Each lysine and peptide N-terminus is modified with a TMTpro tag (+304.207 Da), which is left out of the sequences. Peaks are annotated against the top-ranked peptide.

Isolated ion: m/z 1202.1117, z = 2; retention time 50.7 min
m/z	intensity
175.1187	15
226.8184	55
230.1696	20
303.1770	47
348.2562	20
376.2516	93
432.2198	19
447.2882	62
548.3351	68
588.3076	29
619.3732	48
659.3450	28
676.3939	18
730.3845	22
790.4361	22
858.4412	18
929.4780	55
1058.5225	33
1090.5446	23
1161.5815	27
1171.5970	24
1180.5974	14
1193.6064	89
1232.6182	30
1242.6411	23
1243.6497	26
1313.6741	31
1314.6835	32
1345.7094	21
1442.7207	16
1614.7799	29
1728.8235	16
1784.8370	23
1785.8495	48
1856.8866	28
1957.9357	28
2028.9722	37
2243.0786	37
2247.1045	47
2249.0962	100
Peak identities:
175.12 y1
303.18 y2
432.22 y3
588.31 y5
659.35 y6
730.38 y7
858.44 y8
929.48 y9
1058.52 y10
1171.60 y11
1242.64 y12
1313.67 y13
1442.72 y14
1784.84 y18
376.25 b1
447.29 b2
548.34 b3
619.37 b4
676.39 b5
790.44 b6
1090.54 b9
1161.58 b10
1232.62 b11
1345.71 b12
348.26 a1
1193.61 precursor-NH3(2+)
1243.65 y12 isotope
1314.68 y13 isotope
1785.85 y18 isotope
Matches:
1. AATAGNGNEAAIEAQAAGVEQR (confidence 99%)
Modified residues: only the fixed ones | Monoisotopic mass: 2402.2111 Da | Share of listed intensity explained: 71%

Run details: The protease used was trypsin. Mass spectrometer: Orbitrap Fusion Lumos.